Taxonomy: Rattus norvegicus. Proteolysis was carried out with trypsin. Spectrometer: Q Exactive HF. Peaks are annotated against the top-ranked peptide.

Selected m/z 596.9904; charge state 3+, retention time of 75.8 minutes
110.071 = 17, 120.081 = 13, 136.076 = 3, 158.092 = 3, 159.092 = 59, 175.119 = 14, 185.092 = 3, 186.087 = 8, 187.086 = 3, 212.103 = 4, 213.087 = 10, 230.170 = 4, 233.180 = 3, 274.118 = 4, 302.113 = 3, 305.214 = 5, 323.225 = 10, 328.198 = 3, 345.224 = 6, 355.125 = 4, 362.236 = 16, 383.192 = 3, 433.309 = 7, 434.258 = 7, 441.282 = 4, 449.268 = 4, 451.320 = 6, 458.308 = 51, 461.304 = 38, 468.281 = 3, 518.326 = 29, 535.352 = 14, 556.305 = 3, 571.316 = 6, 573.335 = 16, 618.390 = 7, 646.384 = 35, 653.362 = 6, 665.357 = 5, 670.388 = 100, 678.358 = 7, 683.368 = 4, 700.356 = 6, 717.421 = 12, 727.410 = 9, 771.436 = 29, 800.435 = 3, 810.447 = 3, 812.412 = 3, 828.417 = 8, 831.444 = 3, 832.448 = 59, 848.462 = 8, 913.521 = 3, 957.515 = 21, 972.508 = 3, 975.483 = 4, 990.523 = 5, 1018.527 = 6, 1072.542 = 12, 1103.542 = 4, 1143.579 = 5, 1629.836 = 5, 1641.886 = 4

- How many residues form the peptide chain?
  14 residues.

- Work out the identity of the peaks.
  y1-NH3 158.092 | W immonium 159.092 | y1 175.119 | int. PD-CO 185.092 | int. GQ 186.087 | int. PD 213.087 | int. DW-CO 274.118 | int. DW 302.113 | intact tag 305.214 | y3-NH3 328.198 | y3 345.224 | b1 362.236 | int. PDLG 383.192 | a2 433.309 | y4-NH3 441.282 | y4 458.308 | b2 461.304 | b3 518.326 | y5-NH3 556.305 | y5 573.335 | a4 618.390 | b4 646.384 | y6-NH3 653.362 | y6 670.388 | b5 717.421 | y7 771.436 | b6 832.448 | y8 957.515 | b7 1018.527 | y9 1072.542 | y10 1143.579

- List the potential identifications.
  {"(tmtpro)-GVGQADWTPDLGLR": "near certain, 99%"}

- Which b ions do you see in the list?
  b1, b2, b3, b4, b5, b6 and b7.

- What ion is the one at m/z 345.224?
  m/z 345.224 corresponds to y3, i.e. the last 3 residues (GLR), charge 1+.

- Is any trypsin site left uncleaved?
  Missed sites: 0.

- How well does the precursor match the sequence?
  The calculated m/z equals 596.9903; accordingly, the error equals +0.2 ppm.